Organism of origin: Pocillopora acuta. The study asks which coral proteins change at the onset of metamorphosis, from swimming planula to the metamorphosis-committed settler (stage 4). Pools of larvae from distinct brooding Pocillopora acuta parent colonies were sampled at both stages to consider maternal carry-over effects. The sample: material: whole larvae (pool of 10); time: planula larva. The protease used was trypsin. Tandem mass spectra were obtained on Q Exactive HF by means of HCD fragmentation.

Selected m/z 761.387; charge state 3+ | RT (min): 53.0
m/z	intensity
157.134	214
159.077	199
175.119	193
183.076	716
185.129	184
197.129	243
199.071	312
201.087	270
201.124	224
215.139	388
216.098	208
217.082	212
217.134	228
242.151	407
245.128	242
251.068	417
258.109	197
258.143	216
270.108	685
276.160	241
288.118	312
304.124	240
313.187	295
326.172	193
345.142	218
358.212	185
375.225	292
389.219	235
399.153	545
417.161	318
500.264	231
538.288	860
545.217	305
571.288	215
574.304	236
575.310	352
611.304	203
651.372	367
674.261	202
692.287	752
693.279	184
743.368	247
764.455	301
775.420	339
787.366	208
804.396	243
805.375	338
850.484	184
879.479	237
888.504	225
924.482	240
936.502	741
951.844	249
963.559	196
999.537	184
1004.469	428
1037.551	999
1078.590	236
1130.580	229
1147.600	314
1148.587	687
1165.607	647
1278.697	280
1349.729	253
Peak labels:
157.134: internal AI-CO
159.077: internal AS
183.076: b_2-H2O+
185.129: internal AI
199.071: internal SE-H2O
201.087: b_2+
217.082: internal SE
242.151: internal IQ
258.109: internal EQ
258.143: y_2-H2O+
270.108: b_3-H2O+
276.160: y_2+
288.118: b_3+
313.187: internal IQA
345.142: internal SEQ
375.225: y_3+
389.219: internal QFI
399.153: b_4-H2O+
417.161: b_4+
538.288: y_4+
545.217: b_5+
574.304: y_10-H2O++
651.372: y_5+
692.287: b_6+
764.455: y_6+
787.366: b_7-H2O+
805.375: b_7+
879.479: y_7+
936.502: y_8+
1004.469: b_9+
1037.551: y_9+
1147.600: y_10-H2O+
1148.587: y_10-NH3+
1165.607: y_10+
1278.697: y_11+
1349.729: y_12+
Shortlist:
1) [Acetyl]-SASEQFIQAIQTGDLIYVEK, 0.99
Mods: acetylation on the N-terminus
Molecular formula: C102H160N24O35
Share of listed intensity explained: 68%
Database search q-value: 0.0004
Protein match: Uncharacterized protein (pdam_00013787, A0A3M6UFL9)
Observed mass: 2281.139 Da
Stretches of unproven order: S1-A2, E19-K20